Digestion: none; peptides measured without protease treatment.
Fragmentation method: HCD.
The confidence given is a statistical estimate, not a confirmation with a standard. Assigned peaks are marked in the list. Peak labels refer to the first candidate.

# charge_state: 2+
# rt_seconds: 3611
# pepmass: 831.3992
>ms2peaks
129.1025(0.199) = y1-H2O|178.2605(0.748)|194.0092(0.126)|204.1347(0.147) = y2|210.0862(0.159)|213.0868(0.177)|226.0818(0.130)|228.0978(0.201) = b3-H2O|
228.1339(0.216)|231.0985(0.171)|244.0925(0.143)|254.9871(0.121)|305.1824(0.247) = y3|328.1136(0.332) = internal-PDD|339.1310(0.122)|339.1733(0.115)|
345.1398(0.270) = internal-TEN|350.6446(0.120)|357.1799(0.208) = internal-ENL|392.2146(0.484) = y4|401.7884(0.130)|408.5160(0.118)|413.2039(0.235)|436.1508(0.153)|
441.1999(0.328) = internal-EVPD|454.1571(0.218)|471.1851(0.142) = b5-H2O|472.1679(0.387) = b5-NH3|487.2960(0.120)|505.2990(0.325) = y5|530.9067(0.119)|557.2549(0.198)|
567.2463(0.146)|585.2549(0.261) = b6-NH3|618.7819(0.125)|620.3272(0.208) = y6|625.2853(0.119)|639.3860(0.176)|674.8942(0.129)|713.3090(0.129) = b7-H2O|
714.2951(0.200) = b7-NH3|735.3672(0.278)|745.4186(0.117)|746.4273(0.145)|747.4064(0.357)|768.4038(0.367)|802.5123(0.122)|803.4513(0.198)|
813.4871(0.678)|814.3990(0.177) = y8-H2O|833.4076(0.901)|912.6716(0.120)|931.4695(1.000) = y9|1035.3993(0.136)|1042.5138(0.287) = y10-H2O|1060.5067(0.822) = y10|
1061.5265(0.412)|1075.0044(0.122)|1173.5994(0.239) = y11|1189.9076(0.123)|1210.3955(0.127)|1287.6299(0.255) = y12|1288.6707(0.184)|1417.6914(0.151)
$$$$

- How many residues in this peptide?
  It has 16 residues.

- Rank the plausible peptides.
  GSTENLEVPDDISTGK (confidence 0.99)